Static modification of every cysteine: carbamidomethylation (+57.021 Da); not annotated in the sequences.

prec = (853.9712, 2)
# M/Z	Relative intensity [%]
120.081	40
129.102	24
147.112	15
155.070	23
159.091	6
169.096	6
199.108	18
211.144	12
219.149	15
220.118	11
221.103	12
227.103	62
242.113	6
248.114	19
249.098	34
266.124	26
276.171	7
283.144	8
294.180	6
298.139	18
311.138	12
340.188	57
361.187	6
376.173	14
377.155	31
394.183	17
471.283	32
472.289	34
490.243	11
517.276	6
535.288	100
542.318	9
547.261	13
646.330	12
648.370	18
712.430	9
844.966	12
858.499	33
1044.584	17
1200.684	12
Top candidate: QHQLGVWPLLPGSFK (firm)
Mods: none
Bond coverage: 9 of 14
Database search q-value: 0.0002
Organism: Homo sapiens
Precursor neutral mass: 1705.928 Da
Order not shown by the fragments: Q1-H2, G5-V6, P8-L9, P11-S13
Explained peaks: {"y1": 147.112, "y2": 294.180, "y5": 535.288, "y6": 648.370, "y8": 858.499, "y9": 1044.584, "y11": 1200.684, "b2": 266.124, "b3": 394.183, "y1-H2O": 129.102, "y2-H2O": 276.171, "y5-H2O": 517.276, "b2-H2O": 248.114, "b2-NH3": 249.098, "b3-H2O": 376.173, "b3-NH3": 377.155, "b4-NH3": 490.243, "b5-NH3": 547.261, "b6-NH3": 646.330, "precursor-H2O++": 844.966, "int. PL": 211.144, "int. PGS": 242.113, "imm(F)": 120.081, "imm(W)": 159.091}

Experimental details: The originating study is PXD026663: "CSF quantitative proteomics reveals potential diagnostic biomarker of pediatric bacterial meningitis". The sample under study is from Homo sapiens. Recorded for this sample: material: cerebrospinal fluid. The sample was digested using trypsin. The mass spectrometer was Q Exactive. Fragment peaks have been charge-reduced to 1+ wherever their charge could be determined.